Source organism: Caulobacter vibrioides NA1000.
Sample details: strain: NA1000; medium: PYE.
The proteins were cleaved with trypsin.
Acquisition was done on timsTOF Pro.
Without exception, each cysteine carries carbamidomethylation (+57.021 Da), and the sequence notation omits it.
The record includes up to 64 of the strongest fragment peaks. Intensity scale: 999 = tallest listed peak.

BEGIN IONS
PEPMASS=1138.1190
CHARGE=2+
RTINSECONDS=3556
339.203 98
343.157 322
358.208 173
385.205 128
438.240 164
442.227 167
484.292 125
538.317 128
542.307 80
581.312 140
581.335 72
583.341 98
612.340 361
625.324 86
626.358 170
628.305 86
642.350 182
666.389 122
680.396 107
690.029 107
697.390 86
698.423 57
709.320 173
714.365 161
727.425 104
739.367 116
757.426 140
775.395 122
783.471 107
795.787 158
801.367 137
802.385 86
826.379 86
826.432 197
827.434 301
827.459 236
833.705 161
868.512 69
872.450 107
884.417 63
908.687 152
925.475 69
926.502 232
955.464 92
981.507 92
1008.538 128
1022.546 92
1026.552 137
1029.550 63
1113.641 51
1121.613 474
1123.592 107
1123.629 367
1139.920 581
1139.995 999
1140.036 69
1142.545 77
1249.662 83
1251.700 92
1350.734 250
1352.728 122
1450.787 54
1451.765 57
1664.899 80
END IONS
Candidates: {"EAAIVGADVVTIPPAVFSDLYK": "probable"}
Modifications: none
Theoretical neutral mass: 2274.2148 Da
Precursor error: +3.8 ppm
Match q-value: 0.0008
Source protein: Probable transaldolase (tal, B8H6D3)
Protein's organism: Caulobacter vibrioides
Explained peaks: y5 at 625.324, y11 at 1249.662, y12 +T at 1350.734, b4 at 385.205, b7 +VGA at 612.340, b9 +DV at 826.432, b11 +VT at 1026.552, y8-NH3 at 925.475, y20-NH3 2+ at 1029.550, b11-H2O at 1008.538, b12-H2O at 1121.613